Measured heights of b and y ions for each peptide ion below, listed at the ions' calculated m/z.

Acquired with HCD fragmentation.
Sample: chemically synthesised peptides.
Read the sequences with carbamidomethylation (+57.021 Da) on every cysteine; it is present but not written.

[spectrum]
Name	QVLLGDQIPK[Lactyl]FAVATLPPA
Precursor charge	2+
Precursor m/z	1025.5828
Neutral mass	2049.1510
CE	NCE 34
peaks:
187.108 <52%> (y2)
228.134 <4%> (b2)
284.160 <100%> (y3)
341.218 <5%> (b3)
397.245 <1%> (y4)
454.302 <2%> (b4)
511.324 <1%> (b5)
582.835 <1%> (b10++)
626.351 <2%> (b6)
656.369 <1%> (b11++)
739.435 <1%> (y8)
754.409 <5%> (b7)
770.424 <3%> (y14++)
867.493 <10%> (b8)
964.546 <1%> (b9)
1164.662 <2%> (b10)
1311.731 <1%> (b11)
1382.768 <1%> (b12)
1653.921 <1%> (b15)

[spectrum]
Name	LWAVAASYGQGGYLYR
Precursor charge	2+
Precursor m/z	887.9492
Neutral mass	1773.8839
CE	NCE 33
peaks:
175.119 <29%> (y1)
300.171 <67%> (b2)
338.182 <9%> (y2)
371.208 <59%> (b3)
470.276 <6%> (b4)
541.313 <8%> (b5)
728.373 <24%> (y6)
913.453 <48%> (y8)
1076.516 <36%> (y9)
1104.547 <13%> (b11)
1161.569 <20%> (b12)
1163.548 <69%> (y10)
1234.585 <77%> (y11)
1305.622 <100%> (y12)
1404.691 <38%> (y13)
1475.728 <49%> (y14)

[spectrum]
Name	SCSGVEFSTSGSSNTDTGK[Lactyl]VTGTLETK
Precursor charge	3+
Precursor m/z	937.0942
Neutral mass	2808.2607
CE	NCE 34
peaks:
147.113 <28%> (y1)
248.160 <53%> (y2)
377.203 <18%> (y3)
490.287 <13%> (y4)
648.356 <48%> (y6)
749.404 <100%> (y7)
848.472 <69%> (y8)
1105.610 <31%> (y10)
1206.658 <23%> (y11)

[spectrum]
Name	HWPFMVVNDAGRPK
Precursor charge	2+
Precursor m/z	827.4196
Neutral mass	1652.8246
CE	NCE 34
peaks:
147.113 <17%> (y1)
244.166 <3%> (y2)
324.146 <72%> (b2)
528.325 <16%> (y5)
563.761 <3%> (b9++)
856.464 <5%> (y8)
955.532 <7%> (y9)
1086.572 <6%> (y10)
1197.551 <15%> (b10)
1233.641 <7%> (y11)
1254.572 <34%> (b11)
1330.694 <100%> (y12)

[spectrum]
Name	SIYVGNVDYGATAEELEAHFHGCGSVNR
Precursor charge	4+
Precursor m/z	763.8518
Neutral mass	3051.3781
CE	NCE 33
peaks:
175.119 <14%> (y1)
201.123 <63%> (b2)
289.162 <3%> (y2)
364.187 <52%> (b3)
375.172 <3%> (y7++)
388.230 <2%> (y3)
443.701 <4%> (y8++)
463.255 <7%> (b4)
475.262 <3%> (y4)
495.233 <2%> (y13+++)
517.235 <4%> (y9++)
520.277 <2%> (b5)
532.284 <8%> (y5)
581.262 <1%> (y15+++)
585.765 <14%> (y10++)
604.941 <2%> (y16+++)
621.283 <20%> (y11++)
634.320 <2%> (b6)
638.623 <3%> (y17+++)
662.302 <6%> (y18+++)
681.310 <3%> (y19+++)
685.805 <19%> (y12++)
692.314 <8%> (y6)
735.664 <2%> (y20+++)
742.347 <29%> (y13++)
749.336 <47%> (y7)
806.868 <31%> (y14++)
848.415 <1%> (b8)
871.389 <46%> (y15++)
886.395 <51%> (y8)
906.908 <49%> (y16++)
957.432 <63%> (y17++)
992.950 <25%> (y18++)
1010.468 <2%> (b19++)
1021.461 <100%> (y19++)
1033.463 <43%> (y9)
1102.993 <57%> (y20++)
1160.506 <73%> (y21++)
1170.522 <30%> (y10)
1210.040 <9%> (y22++)
1241.559 <26%> (y11)
1267.062 <3%> (y23++)
1295.572 <11%> (y24++)
1370.602 <15%> (y12)
1483.686 <5%> (y13)
1612.729 <5%> (y14)
1741.771 <3%> (y15)
1812.808 <2%> (y16)

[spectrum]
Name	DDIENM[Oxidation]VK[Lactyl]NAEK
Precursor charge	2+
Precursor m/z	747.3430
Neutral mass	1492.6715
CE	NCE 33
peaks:
147.113 <41%> (y1)
231.061 <49%> (b2)
276.155 <32%> (y2)
344.145 <31%> (b3)
347.193 <27%> (y3)
454.231 <3%> (y7++)
461.235 <72%> (y4)
473.188 <8%> (b4)
511.253 <5%> (y8++)
587.231 <5%> (b5)
632.316 <5%> (y10++)
661.352 <100%> (y5)
734.266 <16%> (b6)
760.420 <66%> (y6)
833.335 <4%> (b7)
907.455 <26%> (y7)
1021.498 <65%> (y8)
1033.451 <3%> (b8)
1150.541 <55%> (y9)
1218.531 <2%> (b10)
1263.625 <2%> (y10)

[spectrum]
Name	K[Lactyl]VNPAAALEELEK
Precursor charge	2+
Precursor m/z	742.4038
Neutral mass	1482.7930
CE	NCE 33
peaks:
147.113 <4%> (y1)
276.155 <5%> (y2)
300.192 <43%> (b2)
389.239 <7%> (y3)
414.235 <38%> (b3)
416.227 <1%> (y7++)
511.287 <2%> (b4)
518.282 <14%> (y4)
535.790 <10%> (y10++)
582.325 <2%> (b5)
592.812 <2%> (y11++)
642.346 <9%> (y12++)
647.325 <18%> (y5)
653.362 <2%> (b6)
724.399 <3%> (b7)
760.409 <20%> (y6)
831.446 <26%> (y7)
902.483 <32%> (y8)
973.520 <16%> (y9)
1070.573 <100%> (y10)
1184.616 <67%> (y11)
1283.684 <8%> (y12)

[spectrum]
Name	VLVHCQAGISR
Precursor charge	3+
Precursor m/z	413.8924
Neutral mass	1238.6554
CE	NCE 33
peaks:
175.119 <19%> (y1)
213.160 <13%> (b2)
262.151 <16%> (y2)
375.235 <7%> (y3)
396.195 <2%> (y7++)
432.257 <43%> (y4)
464.725 <83%> (y8++)
503.294 <30%> (y5)
514.259 <10%> (y9++)
570.801 <6%> (y10++)
609.318 <2%> (b5)
631.352 <32%> (y6)
791.383 <100%> (y7)
928.442 <20%> (y8)

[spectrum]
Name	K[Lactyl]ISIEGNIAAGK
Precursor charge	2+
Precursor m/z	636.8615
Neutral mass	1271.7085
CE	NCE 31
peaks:
147.113 <26%> (y1)
204.134 <11%> (y2)
275.171 <13%> (y3)
314.207 <43%> (b2)
346.208 <26%> (y4)
401.239 <26%> (b3)
407.719 <1%> (b7++)
459.293 <9%> (y5)
535.298 <1%> (b10++)
573.336 <4%> (y6)
630.357 <14%> (y7)
759.400 <23%> (y8)
814.430 <2%> (b7)
927.515 <1%> (b8)
959.516 <100%> (y10)
1069.589 <1%> (b10)
1072.600 <21%> (y11)

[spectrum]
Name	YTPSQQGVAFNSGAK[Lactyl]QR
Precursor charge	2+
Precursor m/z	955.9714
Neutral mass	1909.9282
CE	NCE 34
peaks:
175.119 <16%> (y1)
265.118 <5%> (b2)
303.178 <8%> (y2)
503.294 <8%> (y3)
574.331 <6%> (y4)
631.352 <13%> (y5)
718.384 <19%> (y6)
823.916 <24%> (y15++)
832.427 <28%> (y7)
979.496 <44%> (y8)
1050.533 <100%> (y9)
1149.601 <16%> (y10)
1206.623 <84%> (y11)
1334.681 <34%> (y12)
1462.740 <7%> (y13)
1549.772 <11%> (y14)
1646.824 <11%> (y15)

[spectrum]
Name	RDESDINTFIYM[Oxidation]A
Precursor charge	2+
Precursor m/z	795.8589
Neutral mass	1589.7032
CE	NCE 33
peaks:
237.090 <69%> (y2)
400.154 <51%> (y3)
415.686 <4%> (b7++)
466.209 <29%> (b8++)
603.237 <47%> (b5)
716.321 <17%> (b6)
830.364 <24%> (b7)
931.412 <46%> (b8)
1078.480 <100%> (b9)
1191.564 <88%> (b10)
1354.627 <25%> (b11)